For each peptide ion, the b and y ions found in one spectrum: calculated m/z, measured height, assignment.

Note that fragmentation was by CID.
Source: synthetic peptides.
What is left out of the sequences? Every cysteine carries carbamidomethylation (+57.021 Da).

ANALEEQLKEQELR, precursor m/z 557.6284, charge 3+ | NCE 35
186.087	8	b2+
257.124	10	b3+
288.203	3	y2+
370.208	3	b4+
401.725	5	y6++
417.246	1	y3+
458.267	2	y7++
499.251	3	b5+
522.296	9	y8++
545.304	2	y4+
586.817	13	y9++
628.294	2	b6+
651.338	56	y10++
674.347	4	y5+
692.341	3	b12++
707.880	41	y11++
743.399	100	y12++
800.420	5	y13++
869.436	2	b8+

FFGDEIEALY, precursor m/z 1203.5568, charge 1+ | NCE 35
467.193	3	b4+
596.235	2	b5+
608.329	1	y5+
709.319	7	b6+
737.372	2	y6+
838.362	9	b7+
909.399	37	b8+
1022.483	100	b9+

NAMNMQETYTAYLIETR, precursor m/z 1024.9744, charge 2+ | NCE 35
317.128	5	b3+
405.209	48	y3+
431.171	12	b4+
483.766	3	y8++
518.293	43	y4+
562.211	12	b5+
565.298	3	y9++
631.377	78	y5+
680.343	5	y11++
690.270	14	b6+
744.372	50	y12++
794.441	100	y6+
809.893	9	y13++
819.312	16	b7+
865.478	69	y7+
866.914	41	y14++
920.360	22	b8+
932.434	26	y15++
966.525	83	y8+
967.953	41	y16++
1083.423	12	b9+
1129.589	53	y9+
1184.471	17	b10+
1230.636	67	y10+
1255.508	21	b11+
1359.679	57	y11+
1418.572	24	b12+
1487.738	40	y12+
1531.656	24	b13+
1618.778	22	y13+
1644.740	31	b14+
1732.821	17	y14+
1773.782	5	b15+
1863.862	2	y15+

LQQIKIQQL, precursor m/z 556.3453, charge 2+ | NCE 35
242.150	69	b2+
260.160	22	y2+
315.203	2	y5++
370.208	48	b3+
371.745	3	y6++
388.219	10	y3+
426.769	14	b7++
435.774	3	y7++
483.293	47	b4+
490.798	74	b8++
499.803	36	y8++
501.303	17	y4+
611.388	22	b5+
629.398	34	y5+
724.472	21	b6+
742.482	28	y6+
852.530	83	b7+
870.541	100	y7+
980.589	10	b8+

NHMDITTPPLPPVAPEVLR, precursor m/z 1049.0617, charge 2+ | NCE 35
383.150	2	b3+
498.177	5	b4+
594.361	2	y11++
611.261	12	b5+
613.367	7	y5+
642.887	2	y12++
684.404	4	y6+
712.308	5	b6+
813.356	25	b7+
880.525	2	y8+
910.409	2	b8+
977.578	32	y9+
992.040	1	y18++
1007.461	1	b9+
1090.662	1	y10+
1120.546	18	b10+
1187.715	5	y11+
1284.767	100	y12+
1385.815	10	y13+
1413.719	2	b13+
1484.757	4	b14+
1486.863	12	y14+
1599.947	3	y15+
1714.974	2	y16+
1846.014	1	y17+

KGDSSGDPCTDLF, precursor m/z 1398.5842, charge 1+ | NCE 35
532.236	1	b6+
647.263	100	b7+
752.328	54	y6+
904.346	5	b9+
924.377	1	y8+
1005.394	7	b10+
1011.409	2	y9+
1098.441	9	y10+
1120.421	48	b11+
1213.468	1	y11+
1233.505	38	b12+
1270.489	8	y12+

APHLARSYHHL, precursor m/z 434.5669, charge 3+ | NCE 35
169.097	7	b2+
269.161	14	y2+
419.240	29	b4+
442.230	7	y7++
498.772	29	y8++
517.270	29	b9++
567.302	100	y9++
585.799	36	b10++
615.828	7	y10++

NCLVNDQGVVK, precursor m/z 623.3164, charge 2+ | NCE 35
246.181	15	y2+
275.081	44	b2+
345.250	3	y3+
388.165	64	b3+
402.271	12	y4+
486.280	2	y9++
487.233	35	b4+
530.330	16	y5+
566.295	17	y10++
601.276	8	b5+
645.357	14	y6+
716.303	11	b6+
759.400	100	y7+
844.362	3	b7+
858.468	88	y8+
901.383	1	b8+
971.552	74	y9+
1000.452	12	b9+
1099.520	12	b10+

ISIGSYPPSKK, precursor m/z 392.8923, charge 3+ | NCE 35
147.113	1	y1+
201.123	19	b2+
278.676	24	y5++
314.207	4	b3+
360.208	3	y6++
362.240	1	y3+
371.229	4	b4+
403.724	4	y7++
432.235	32	y8++
458.261	2	b5+
459.293	18	y4+
488.777	100	y9++
515.782	2	b10++
532.293	89	y10++
556.345	7	y5+
621.324	5	b6+

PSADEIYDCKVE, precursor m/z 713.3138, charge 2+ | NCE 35
247.129	3	y2+
256.129	2	b3+
371.156	24	b4+
375.224	5	y3+
500.199	17	b5+
535.254	38	y4+
585.753	5	y9++
590.253	7	b10++
613.283	32	b6+
621.271	7	y10++
639.787	100	b11++
650.281	22	y5+
664.787	4	y11++
776.346	18	b7+
813.345	48	y6+
891.373	46	b8+
926.429	18	y7+
1051.404	11	b9+
1055.471	13	y8+
1170.498	8	y9+
1179.499	25	b10+
1241.535	10	y10+
1278.567	4	b11+
1328.568	6	y11+

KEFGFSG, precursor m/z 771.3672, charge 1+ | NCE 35
258.145	11	b2+
310.140	5	y3+
367.161	3	y4+
405.213	33	b3+
462.235	22	b4+
514.230	41	y5+
609.303	100	b5+
643.272	13	y6+
696.335	48	b6+

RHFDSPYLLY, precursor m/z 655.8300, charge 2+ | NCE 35
295.165	6	y2+
452.209	7	b7++
556.263	6	b4+
565.293	100	b9++
643.295	3	b5+
668.365	2	y5+
755.397	1	y6+
903.411	6	b7+
1016.495	18	b8+
1017.493	8	y8+
1129.579	2	b9+